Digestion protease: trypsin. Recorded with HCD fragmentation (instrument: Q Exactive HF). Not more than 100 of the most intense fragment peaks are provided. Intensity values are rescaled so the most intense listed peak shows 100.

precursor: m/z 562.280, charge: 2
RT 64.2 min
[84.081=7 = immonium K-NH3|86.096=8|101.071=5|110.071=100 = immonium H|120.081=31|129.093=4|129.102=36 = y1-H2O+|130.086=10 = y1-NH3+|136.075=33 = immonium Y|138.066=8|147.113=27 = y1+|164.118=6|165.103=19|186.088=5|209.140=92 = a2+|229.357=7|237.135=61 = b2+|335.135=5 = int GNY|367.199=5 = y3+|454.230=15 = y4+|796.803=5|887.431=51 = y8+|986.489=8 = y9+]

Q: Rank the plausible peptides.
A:
1) HVGNYVSGYK (99%)